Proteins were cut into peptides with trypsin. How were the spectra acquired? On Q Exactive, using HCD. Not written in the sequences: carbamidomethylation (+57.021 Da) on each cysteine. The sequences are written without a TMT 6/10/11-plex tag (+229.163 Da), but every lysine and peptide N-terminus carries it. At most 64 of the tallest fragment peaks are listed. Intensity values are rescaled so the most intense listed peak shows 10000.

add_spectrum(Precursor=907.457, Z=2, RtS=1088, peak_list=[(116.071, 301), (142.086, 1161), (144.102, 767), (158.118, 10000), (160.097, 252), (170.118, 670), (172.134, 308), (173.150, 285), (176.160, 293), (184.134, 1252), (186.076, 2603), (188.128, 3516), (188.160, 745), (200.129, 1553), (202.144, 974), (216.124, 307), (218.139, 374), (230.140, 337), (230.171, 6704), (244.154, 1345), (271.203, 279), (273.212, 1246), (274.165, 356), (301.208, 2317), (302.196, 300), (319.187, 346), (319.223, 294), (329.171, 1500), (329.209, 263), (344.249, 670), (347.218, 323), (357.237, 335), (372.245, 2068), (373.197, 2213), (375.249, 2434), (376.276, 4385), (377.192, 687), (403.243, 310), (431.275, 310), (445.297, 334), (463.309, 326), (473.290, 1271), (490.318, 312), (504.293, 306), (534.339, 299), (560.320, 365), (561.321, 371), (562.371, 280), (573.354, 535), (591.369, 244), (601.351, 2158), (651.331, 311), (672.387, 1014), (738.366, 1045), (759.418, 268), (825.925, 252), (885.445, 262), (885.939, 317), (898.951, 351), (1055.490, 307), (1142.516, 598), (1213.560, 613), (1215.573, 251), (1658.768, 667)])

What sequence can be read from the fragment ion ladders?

Given a precursor m/z of 907.457 and a charge of 2+, the neutral mass equals 1812.899 Da.

y series (read from the C-terminus; start 19.018, water plus a proton):
y1 376.276: +357.258 = K(+229.16)
y3 651.331: +275.055 = possibly C(+57.02) + D (order not shown)
y4 738.366: +87.035 = S
y(n) 1055.490: +317.124 = possibly M + W (order not shown)
y(n) 1142.516: +87.026 = S
y(n) 1213.560: +71.044 = A
Gap from the last y ion to MH+: 600.35 = a gap, not read here

The b-ion series, read from the N-terminus, with a start of 1.007 (one proton):
b1 301.208: +300.201 = A with the terminal +229.16
b2 372.245: +71.037 = A
b3 473.290: +101.045 = T
b4 601.351: +128.061 = Q
b5 672.387: +71.036 = A
b6 759.418: +87.031 = S

Partial sequence: AATQAS[317.124]S[275.055]K.

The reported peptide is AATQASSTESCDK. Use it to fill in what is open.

317.124 Da is STE, whose residues add up to 317.122.
275.055 Da is C(+57.02)D, whose residues add up to 275.058.
The peptide's calculated mass is 1812.893 Da.

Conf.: secure, 99%
Annotation: 230.171 is tag ion; 376.276 is y1; 301.208 is b1; 601.351 is b4; 372.245 is b2; 473.290 is b3; 273.212 is a1; 738.366 is y4; 672.387 is b5; 344.249 is a2; 1213.560 is y9; 1142.516 is y8; 573.354 is a4; 898.951 is precursor-NH3++; 445.297 is a3; 651.331 is y3; 1055.490 is y7; 759.418 is b6